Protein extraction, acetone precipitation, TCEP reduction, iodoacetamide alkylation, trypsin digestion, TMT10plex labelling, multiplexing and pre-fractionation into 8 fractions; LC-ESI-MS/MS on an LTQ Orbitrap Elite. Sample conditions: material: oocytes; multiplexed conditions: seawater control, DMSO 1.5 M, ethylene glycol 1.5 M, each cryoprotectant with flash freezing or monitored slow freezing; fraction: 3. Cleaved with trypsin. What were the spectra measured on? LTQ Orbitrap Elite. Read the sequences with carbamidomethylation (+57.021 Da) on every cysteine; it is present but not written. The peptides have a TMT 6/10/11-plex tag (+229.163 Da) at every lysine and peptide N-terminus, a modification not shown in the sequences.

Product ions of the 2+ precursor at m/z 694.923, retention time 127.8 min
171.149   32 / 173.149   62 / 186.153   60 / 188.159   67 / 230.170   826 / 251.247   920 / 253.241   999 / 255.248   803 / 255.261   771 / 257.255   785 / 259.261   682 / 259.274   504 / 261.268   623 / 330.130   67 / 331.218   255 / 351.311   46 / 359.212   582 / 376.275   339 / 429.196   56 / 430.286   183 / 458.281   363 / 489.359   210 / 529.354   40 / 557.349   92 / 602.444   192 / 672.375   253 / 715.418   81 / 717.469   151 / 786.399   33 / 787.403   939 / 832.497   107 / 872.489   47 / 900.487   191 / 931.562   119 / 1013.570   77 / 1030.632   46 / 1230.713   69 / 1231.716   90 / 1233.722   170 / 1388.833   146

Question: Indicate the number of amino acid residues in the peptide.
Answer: Peptide length = 8 residues.

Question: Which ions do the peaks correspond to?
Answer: 376.275: y1 +K, 489.359: y2 +L, 602.444: y3 +I, 717.469: y4 +D, 832.497: y5 +D, 931.562: y6 +V, 1030.632: y7 +V, 359.212: b1 +E, 458.281: b2 +V, 557.349: b3 +V, 672.375: b4 +D, 787.403: b5 +D, 900.487: b6 +I, 1013.570: b7 +L, 331.218: a1, 430.286: a2, 529.354: a3, 872.489: a6, 1388.833: p, 330.130: internal VDD, 429.196: internal VVDD, 230.170: tag ion

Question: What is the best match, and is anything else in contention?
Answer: EVVDDILK
Reliability: 0.99
Competing matches: nothing close